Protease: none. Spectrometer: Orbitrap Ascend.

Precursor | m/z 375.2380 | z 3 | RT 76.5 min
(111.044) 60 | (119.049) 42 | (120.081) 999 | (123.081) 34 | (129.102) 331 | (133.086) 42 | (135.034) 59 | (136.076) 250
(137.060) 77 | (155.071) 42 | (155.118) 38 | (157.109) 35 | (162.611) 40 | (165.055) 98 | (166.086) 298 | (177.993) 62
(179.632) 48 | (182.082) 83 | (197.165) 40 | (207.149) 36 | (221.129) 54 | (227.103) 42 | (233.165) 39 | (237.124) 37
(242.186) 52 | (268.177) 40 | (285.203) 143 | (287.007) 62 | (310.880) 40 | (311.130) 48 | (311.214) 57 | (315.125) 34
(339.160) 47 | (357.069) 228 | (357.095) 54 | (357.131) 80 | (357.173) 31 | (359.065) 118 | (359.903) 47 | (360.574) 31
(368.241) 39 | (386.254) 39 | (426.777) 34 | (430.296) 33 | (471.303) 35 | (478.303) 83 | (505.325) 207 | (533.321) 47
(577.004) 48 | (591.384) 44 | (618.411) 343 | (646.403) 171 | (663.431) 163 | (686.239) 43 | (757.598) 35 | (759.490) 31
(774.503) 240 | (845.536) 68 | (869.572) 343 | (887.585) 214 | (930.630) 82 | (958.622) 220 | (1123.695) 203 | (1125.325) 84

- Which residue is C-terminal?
  That is phenylalanine (F).

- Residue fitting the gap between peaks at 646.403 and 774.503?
  A difference of 128.100 is observed; it matches lysine (K), residue mass 128.095.

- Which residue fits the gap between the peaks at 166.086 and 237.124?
  Gap: 71.038 | Match: alanine (A) | Residue mass: 71.037

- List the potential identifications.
  RKTFLKLAF
ID confidence: confident, 99%

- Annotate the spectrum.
  166.09 y1
237.12 y2
478.30 y4
591.38 y5
285.20 b2
386.25 b3
533.32 b4
646.40 b5
774.50 b6
887.59 b7
958.62 b8
268.18 b2-NH3
368.24 b3-H2O
869.57 b7-H2O
471.30 b8-NH3^2+
505.33 a4
618.41 a5
930.63 a8
1123.70 precursor
242.19 LK internal
120.08 F immonium

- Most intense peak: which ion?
  The identity of the m/z 120.081 peak is F immonium: the immonium ion of phenylalanine.

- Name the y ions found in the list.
  y1, y2, y4 and y5.